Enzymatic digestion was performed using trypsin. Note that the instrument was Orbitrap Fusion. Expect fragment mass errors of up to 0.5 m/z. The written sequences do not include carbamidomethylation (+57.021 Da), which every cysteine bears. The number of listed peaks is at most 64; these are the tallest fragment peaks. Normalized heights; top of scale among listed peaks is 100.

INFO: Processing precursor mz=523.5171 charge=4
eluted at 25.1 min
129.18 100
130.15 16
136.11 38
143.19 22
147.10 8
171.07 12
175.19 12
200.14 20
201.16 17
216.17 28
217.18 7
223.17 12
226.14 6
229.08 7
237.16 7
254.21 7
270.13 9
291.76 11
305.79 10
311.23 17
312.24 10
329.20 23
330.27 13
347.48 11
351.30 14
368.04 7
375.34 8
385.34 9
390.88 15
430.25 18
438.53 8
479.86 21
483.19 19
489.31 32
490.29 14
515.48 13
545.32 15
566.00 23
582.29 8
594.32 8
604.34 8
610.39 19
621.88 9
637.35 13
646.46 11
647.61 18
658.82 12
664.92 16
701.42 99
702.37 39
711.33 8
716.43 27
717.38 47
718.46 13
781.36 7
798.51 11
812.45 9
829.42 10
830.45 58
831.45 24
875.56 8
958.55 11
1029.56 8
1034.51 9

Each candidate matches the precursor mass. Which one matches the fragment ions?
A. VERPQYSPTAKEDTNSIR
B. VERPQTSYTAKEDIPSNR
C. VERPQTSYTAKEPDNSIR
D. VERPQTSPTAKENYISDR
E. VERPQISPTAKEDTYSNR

VERPQTSYTAKEPDNSIR, candidate C.

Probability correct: 99%
Explained peaks: 175.19 -> y(1); 375.34 -> y(3); 489.31 -> y(4); 604.34 -> y(5); 701.42 -> y(6); 351.30 -> y(6)(2+); 830.45 -> y(7); 958.55 -> y(8); 479.86 -> y(8)(2+); 1029.56 -> y(9); 515.48 -> y(9)(2+); 566.00 -> y(10)(2+); 647.61 -> y(11)(2+); 621.88 -> y(16)(3+); 664.92 -> y(17)(3+); 229.08 -> b(2); 385.34 -> b(3); 610.39 -> b(5); 305.79 -> b(5)(2+); 711.33 -> b(6); 798.51 -> b(7); 812.45 -> y(7)-18; 781.36 -> b(7)-17; 582.29 -> a(5); 136.11 -> imm. Y; 490.29 -> y(4) isotope; 702.37 -> y(6) isotope; 831.45 -> y(7) isotope